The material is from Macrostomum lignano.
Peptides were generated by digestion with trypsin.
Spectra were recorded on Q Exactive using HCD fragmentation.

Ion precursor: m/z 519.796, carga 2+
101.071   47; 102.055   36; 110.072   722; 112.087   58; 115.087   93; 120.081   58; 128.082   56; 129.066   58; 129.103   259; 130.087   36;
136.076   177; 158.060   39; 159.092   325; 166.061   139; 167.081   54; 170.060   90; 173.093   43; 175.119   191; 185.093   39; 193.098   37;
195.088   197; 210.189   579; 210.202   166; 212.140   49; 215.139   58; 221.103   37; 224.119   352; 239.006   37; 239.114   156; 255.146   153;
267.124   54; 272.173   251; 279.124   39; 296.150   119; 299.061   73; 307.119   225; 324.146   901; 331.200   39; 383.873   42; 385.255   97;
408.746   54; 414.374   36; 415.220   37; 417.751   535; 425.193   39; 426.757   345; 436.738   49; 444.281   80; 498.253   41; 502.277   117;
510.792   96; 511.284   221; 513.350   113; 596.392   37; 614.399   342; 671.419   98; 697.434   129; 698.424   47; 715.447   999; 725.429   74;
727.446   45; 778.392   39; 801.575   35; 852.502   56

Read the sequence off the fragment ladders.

Since the precursor at m/z 519.796 has charge 2+, its neutral mass is 1037.577 Da.

y ions in order from the C-terminus, measured from water plus a proton (19.018):
y1 175.119: +156.101 = R
y2 272.173: +97.054 = P
y3 385.255: +113.082 = L/I
y4 513.350: +128.095 = K
y5 614.399: +101.049 = T
y6 715.447: +101.048 = T
y7 852.502: +137.055 = H
Difference between MH+ and the last y ion: 186.08 = W

For the b series, read from the N-terminus and start from a proton (1.007):
b2 324.146: +323.139 = maybe H + W; order not shown
b3 425.193: +101.047 = T

Record: peptide WHTTKLPR, matched; mass 1037.577 Da, calculated. These steps cannot tell L from I.

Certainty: 99%
Matched peaks:
m/z 175.12: y1
m/z 272.17: y2
m/z 385.26: y3
m/z 513.35: y4
m/z 614.40: y5
m/z 715.45: y6
m/z 852.50: y7
m/z 426.76: y7²⁺
m/z 324.15: b2
m/z 425.19: b3
m/z 255.15: y2-NH3
m/z 596.39: y5-H2O
m/z 697.43: y6-H2O
m/z 698.42: y6-NH3
m/z 417.75: y7-H2O²⁺
m/z 296.15: a2
m/z 510.79: precursor-H2O²⁺
m/z 511.28: precursor-NH3²⁺
m/z 221.10: HT-H2O internal
m/z 239.11: HT internal
m/z 331.20: TTK internal
m/z 444.28: TTKL internal
m/z 110.07: H immonium
m/z 112.09: R-NH3 immonium
m/z 159.09: W immonium